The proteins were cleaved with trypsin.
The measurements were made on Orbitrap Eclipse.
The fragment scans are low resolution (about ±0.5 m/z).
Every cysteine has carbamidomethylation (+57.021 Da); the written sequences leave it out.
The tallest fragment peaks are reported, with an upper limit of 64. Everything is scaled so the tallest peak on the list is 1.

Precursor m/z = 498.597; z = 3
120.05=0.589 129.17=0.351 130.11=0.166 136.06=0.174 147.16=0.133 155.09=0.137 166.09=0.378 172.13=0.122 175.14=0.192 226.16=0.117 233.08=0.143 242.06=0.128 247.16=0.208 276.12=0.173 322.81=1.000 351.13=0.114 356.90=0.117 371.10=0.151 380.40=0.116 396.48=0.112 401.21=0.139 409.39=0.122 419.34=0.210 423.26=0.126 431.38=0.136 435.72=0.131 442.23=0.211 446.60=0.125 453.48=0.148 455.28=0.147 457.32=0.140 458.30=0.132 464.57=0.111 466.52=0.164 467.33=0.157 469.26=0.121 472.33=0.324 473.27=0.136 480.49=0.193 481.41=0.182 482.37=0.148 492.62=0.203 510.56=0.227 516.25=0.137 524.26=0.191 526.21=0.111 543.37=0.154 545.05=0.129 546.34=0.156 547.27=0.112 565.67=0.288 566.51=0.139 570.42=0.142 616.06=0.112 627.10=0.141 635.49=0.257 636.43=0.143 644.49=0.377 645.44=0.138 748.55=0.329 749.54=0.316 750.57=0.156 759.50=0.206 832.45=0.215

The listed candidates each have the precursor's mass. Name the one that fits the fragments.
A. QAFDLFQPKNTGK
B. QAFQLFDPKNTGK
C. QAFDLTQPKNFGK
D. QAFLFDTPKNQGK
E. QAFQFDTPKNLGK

B, which is QAFQLFDPKNTGK.

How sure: 0.99
Fragment assignments:
322.81,y6++
120.05,imm. F
644.49,y6
129.17,y1-H2O
510.56,y9++
419.34,y4
759.50,y7
570.42,b5-H2O
457.32,b4-H2O
645.44,y6 isotope
147.16,y1
172.13,a2
380.40,y7++